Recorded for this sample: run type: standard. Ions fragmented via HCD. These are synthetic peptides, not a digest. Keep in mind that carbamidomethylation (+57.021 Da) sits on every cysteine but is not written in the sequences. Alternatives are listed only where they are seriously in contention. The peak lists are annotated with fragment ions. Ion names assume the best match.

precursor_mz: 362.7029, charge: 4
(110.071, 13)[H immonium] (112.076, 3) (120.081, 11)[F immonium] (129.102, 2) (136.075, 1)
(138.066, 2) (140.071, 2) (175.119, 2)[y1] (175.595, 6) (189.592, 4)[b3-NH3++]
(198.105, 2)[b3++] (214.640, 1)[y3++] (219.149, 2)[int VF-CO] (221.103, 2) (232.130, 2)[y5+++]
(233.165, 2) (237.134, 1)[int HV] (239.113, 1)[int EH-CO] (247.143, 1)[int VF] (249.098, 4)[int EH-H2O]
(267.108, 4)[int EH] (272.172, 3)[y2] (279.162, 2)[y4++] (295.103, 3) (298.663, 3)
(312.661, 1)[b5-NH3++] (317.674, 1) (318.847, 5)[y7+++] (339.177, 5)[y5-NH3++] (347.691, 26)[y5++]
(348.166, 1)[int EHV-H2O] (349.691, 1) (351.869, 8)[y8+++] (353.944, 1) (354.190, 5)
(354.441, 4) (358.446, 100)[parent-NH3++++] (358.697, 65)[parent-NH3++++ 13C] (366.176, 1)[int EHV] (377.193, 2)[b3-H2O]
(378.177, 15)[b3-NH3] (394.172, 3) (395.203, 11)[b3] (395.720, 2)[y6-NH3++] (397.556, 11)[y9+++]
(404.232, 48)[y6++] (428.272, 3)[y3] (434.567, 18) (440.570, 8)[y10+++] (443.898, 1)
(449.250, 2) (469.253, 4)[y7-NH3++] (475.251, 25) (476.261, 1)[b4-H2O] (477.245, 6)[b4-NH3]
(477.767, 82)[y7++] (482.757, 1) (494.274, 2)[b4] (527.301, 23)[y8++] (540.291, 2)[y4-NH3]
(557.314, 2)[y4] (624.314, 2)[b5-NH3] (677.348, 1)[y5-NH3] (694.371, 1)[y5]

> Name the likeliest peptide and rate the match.
KEHVFIHERPR [99%]

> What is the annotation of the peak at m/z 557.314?
m/z 557.314 is identified as y4, representing the last 4 residues (ERPR), charge 1+.

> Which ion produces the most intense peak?
m/z 358.446 = parent-NH3++++; the whole peptide after loss of ammonia.

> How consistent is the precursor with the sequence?
Error in ppm: -1.3 (calculated m/z 362.7034).

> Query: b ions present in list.
b3 and b4.